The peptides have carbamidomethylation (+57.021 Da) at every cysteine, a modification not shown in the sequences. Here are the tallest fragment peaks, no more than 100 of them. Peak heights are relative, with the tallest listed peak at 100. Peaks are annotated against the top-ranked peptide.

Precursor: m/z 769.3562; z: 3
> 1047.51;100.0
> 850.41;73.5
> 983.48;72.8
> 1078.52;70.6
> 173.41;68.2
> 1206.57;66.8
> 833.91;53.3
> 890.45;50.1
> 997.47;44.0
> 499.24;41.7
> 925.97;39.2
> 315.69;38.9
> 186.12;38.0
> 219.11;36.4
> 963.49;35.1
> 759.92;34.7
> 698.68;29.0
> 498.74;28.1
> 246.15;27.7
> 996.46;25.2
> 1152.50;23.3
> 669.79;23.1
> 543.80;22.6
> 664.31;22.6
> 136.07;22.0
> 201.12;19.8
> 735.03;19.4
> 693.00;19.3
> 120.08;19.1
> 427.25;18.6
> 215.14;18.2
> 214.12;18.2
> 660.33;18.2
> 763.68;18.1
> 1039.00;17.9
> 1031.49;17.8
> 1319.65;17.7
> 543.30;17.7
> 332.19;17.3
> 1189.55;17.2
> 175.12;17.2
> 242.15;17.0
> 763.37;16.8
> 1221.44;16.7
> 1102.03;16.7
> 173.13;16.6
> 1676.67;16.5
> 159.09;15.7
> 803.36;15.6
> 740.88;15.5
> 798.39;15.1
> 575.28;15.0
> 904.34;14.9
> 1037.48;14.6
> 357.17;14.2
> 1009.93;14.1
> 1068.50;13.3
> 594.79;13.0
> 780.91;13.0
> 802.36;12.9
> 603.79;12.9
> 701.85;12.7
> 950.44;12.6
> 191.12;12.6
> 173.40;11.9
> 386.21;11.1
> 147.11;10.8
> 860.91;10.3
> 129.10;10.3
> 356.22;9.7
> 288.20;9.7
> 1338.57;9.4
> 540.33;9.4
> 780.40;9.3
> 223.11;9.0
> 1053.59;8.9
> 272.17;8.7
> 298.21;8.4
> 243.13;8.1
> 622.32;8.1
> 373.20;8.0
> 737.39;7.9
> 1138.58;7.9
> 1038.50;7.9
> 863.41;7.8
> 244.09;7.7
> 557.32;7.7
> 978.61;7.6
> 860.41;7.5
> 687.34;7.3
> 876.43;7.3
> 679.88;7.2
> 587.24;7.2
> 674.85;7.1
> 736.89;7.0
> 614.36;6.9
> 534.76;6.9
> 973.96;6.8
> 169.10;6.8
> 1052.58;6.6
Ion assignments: {"y1 +R": 175.12, "y2 +L": 288.20, "y5++ +GRE": 315.69, "y6++ +D": 373.20, "y10++": 543.30, "y13++ +AMD": 701.85, "y16++ +AMD": 860.41, "b5": 587.24, "b8 +AMD": 904.34, "b11 +AMD": 1221.44, "b16": 1676.67, "b19++ +GRE": 1009.93, "parent-NH3+++": 763.68, "y10++ iso1": 543.80, "y16++ iso1": 860.91}
First choice: RDAEDAMDAMDGAVLDGRELR
How sure: 90%
Backbone bonds with an ion: 7 of 20
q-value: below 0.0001
From protein: Serine/arginine-rich splicing factor 2 (SRSF2, Q01130)
Protein's organism: Homo sapiens
Order taken from the database: R1-D5, A6-D8, A9-D11, G12-L15, G17-E19

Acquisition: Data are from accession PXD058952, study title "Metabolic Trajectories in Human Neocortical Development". Material from Homo sapiens was analysed. The sample was digested using trypsin. Instrument: Orbitrap Fusion; fragmentation: HCD.